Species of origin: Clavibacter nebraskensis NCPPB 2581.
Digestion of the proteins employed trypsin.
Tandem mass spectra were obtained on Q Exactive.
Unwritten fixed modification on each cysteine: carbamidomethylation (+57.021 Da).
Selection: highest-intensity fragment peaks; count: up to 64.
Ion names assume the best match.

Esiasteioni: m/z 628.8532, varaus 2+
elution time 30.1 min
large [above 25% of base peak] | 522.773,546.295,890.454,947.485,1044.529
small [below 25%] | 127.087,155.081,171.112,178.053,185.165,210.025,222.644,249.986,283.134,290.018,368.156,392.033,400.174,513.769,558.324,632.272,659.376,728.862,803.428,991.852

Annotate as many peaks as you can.
546.30  y5
659.38  y6
803.43  y8
890.45  y9
947.49  y10
1044.53  y11
522.77  y11++
513.77  y11-H2O++
185.17  a2
127.09  int(PG-CO)
155.08  int(PG)

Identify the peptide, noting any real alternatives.
  LVPGSGSITVNGR 0.99

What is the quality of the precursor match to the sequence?
A theoretical m/z of 628.8515 puts the error at +2.7 ppm.

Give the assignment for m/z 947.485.
The peak at m/z 947.485 is assigned to y10, which represents the last 10 residues (GSGSITVNGR), charge 1+.

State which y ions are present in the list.
y5, y6, y8, y9, y10 and y11.

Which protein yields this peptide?
Small ribosomal subunit protein uS9 (rpsI, A0AAI8ZK72), residues 51 to 63.